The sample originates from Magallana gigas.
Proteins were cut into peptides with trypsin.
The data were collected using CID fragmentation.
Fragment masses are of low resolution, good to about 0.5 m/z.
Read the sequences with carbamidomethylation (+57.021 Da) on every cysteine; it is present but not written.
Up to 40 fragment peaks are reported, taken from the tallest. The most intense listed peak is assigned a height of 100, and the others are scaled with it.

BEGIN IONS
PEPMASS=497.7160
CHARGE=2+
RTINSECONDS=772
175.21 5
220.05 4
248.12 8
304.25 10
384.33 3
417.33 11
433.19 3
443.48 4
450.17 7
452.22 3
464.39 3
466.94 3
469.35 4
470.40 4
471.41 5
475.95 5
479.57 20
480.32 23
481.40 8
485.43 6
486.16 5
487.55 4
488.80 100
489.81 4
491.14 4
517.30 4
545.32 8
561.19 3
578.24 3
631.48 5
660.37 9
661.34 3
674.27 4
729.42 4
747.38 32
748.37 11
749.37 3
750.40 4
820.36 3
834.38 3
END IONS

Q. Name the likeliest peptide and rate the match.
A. CSSDQIER
P(correct): 0.99

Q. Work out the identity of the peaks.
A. 175.21 is y1 | 220.05 is a2 | 248.12 is b2 | 304.25 is y2 | 417.33 is y3 | 450.17 is b4 | 488.80 is precursor-H2O(2+) | 545.32 is y4 | 561.19 is b5-NH3 | 578.24 is b5 | 660.37 is y5 | 661.34 is y5 13C | 674.27 is b6-NH3 | 729.42 is y6-H2O | 747.38 is y6 | 748.37 is y6 13C | 820.36 is b7 | 834.38 is y7

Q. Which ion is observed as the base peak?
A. At m/z 488.80 the ion is precursor-H2O(2+), which denotes the whole peptide after loss of water.

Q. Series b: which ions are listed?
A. b2, b4, b5 and b7.